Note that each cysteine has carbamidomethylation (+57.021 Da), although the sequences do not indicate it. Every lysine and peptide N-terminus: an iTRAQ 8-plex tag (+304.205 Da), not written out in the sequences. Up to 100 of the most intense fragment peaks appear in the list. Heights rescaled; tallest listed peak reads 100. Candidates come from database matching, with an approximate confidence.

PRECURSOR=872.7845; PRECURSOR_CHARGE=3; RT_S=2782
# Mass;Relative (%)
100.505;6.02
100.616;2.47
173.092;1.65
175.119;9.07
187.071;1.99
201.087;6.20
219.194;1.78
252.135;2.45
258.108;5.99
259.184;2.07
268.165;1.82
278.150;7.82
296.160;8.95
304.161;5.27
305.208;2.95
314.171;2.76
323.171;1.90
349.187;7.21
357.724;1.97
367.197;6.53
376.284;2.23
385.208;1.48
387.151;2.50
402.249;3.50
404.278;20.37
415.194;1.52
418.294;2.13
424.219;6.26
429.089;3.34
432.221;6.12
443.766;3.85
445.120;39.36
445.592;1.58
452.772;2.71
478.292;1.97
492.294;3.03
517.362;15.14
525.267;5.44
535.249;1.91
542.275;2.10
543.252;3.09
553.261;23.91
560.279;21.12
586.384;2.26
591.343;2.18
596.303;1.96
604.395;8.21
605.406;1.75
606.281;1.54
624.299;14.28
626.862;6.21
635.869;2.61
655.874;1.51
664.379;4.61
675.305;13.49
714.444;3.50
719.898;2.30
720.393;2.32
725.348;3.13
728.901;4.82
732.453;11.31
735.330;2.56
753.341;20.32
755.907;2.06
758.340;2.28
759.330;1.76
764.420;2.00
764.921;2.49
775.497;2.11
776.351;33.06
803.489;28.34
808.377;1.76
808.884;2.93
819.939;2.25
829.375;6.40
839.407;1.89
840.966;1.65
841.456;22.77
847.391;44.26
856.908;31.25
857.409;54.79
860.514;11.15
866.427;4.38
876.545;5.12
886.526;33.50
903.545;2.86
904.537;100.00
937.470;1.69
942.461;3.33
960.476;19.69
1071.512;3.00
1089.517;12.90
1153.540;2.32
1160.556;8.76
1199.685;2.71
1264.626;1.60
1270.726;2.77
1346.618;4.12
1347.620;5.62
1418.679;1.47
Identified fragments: 175.119 [y1 +R], 304.161 [y2 +E], 432.221 [y3 +Q], 560.279 [y4 +Q], 675.305 [y5 +D], 776.351 [y6 +T], 847.391 [y7 +A], 960.476 [y8 +L], 1089.517 [y9 +E], 1160.556 [y10 +A], 1346.618 [y12 +GE], 808.377 [y15++ +PTA], 856.908 [y16++ +P], 404.278 [b1 +V], 517.362 [b2 +L], 604.395 [b3 +S], 732.453 [b4 +Q], 803.489 [b5 +A], 904.537 [b6 +T], 1199.685 [b9 +PPT], 1270.726 [b10 +A], 415.194 [y3-NH3], 542.275 [y4-H2O], 543.252 [y4-NH3], 758.340 [y6-H2O], 759.330 [y6-NH3], 829.375 [y7-H2O], 942.461 [y8-H2O], 1071.512 [y9-H2O], 586.384 [b3-H2O], 714.444 [b4-H2O], 886.526 [b6-H2O], 376.284 [a1], 775.497 [a5], 876.545 [a6], 173.092 [int. AT], 187.071 [int. GE], 201.087 [int. EA], 258.108 [int. QE], 278.150 [int. TPP-H2O], 296.160 [int. TPP], 314.171 [int. AEL], 367.197 [int. ATPP], 385.208 [int. AELA], 387.151 [int. GEAE], 424.219 [int. PPTAG], 553.261 [int. PPTAGE], 305.208 [cleaved tag], 605.406 [b3 isotope], 808.884 [y15++ isotope], 857.409 [y16++ isotope], 1347.620 [y12 isotope]
Sequence: VLSQATPPTAGEAELATDQQER
Chance of being right: 0.99
Chemical formula: C103[13C]7H182N31[15N]O41 | Calculated mass: 2615.3345 Da | Precursor error: -1.1 ppm | Explained intensity: 73% | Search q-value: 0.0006 | Protein: Hsp70-binding protein 1 (Hspbp1, Q6IMX7) | Location: 97-118 | Neutral mass: 2615.332 Da | Residues whose order the peaks leave open: P8-T9, G11-E12

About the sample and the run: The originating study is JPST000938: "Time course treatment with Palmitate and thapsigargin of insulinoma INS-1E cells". The material is from Rattus rattus. The sample: material: INS-1E insulinoma cells; strain: INS-1E. The digest was prepared with trypsin. MS instrument: LTQ Orbitrap Velos | fragmentation: HCD.